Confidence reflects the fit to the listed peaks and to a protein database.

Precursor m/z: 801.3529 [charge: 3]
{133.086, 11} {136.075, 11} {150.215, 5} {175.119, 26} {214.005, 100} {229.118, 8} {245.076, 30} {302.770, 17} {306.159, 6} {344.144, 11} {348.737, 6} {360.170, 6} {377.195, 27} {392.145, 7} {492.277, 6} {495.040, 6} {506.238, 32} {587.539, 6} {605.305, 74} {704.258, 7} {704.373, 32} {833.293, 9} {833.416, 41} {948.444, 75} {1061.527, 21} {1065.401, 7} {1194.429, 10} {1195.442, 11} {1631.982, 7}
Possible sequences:
1) EGYEQDEVDEFLDEVVEAMR: 99%
Mods: none | Formula: C102H152N24O41S | Theoretical neutral mass: 2401.0268 Da | Mass error: +4.2 ppm | Intensity explained: 73% | Cleavages seen: 11 of 19 | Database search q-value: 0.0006 | Observed mass: 2401.037 Da | Residues whose order the peaks leave open: E1-D9
Annotation:
136.08: Imm-Y
175.12: y1
229.12: int. EV
245.08: int. DE
306.16: y2
344.14: int. DEV
360.17: y3-NH3
377.20: y3
392.15: int. DEF
506.24: y4
605.31: y5
704.26: b6-H2O
704.37: y6
833.29: b7-H2O
833.42: y7
948.44: y8
1061.53: y9
1065.40: b9
1194.43: b10
1195.44: b10+i

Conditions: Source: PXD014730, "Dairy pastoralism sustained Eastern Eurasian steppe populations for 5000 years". The proteins underwent trypsin digestion. Instrument for these spectra: Q Exactive.